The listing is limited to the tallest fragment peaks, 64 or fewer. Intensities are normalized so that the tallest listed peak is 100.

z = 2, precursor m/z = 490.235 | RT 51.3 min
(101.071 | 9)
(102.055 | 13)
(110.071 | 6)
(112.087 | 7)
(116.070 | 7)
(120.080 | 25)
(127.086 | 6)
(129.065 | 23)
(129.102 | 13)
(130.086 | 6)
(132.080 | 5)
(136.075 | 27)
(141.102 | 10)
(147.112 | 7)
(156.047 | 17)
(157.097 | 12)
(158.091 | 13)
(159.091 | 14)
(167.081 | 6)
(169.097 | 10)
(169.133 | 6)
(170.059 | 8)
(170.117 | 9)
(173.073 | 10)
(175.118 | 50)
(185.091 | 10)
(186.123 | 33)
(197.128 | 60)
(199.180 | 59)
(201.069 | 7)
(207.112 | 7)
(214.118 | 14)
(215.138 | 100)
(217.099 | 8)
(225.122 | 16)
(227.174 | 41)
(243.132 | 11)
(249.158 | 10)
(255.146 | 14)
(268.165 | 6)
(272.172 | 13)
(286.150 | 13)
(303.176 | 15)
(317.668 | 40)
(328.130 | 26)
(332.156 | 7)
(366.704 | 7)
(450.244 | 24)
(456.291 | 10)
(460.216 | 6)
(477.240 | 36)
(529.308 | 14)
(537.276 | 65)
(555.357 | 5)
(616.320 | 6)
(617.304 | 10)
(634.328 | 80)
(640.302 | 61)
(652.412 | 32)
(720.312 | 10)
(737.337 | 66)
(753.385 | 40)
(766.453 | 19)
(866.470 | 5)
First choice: EICPSFQR (99%)
Mods: none
Monoisotopic mass: 978.4593 Da
Intensity explained: 50%
Bond coverage: 6 of 7
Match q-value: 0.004
Source protein: Uteroglobin (SCGB1A1, P11684)
Residues: 22-29
Taxon: Homo sapiens
Neutral mass: 978.455 Da
Residues whose order the peaks leave open: E1-I2
Annotation: y1 175.118, y2 303.176, y3 450.244, y4 537.276, y5 634.328, y5²⁺ 317.668, y6 737.337, b2 243.132, y1-NH3 158.091, y2-NH3 286.150, y5-H2O 616.320, y5-NH3 617.304, y6-NH3 720.312, b2-H2O 225.122, b3-H2O 328.130, a1 102.055, a2 215.138, internal PS-CO 157.097, internal PS-H2O 167.081, internal CP-CO 173.073, internal PS 185.091, internal CP 201.069, internal IC 217.099, internal PSF 332.156, internal PSFQ 460.216, imm. Q 101.071, imm. R-NH3 112.087, imm. F 120.080

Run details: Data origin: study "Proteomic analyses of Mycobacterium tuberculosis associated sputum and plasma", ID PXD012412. The study's record names Mycobacterium tuberculosis and Homo sapiens. The peptides come from proteins digested with trypsin. MS2 spectra: HCD, acquired on Q Exactive.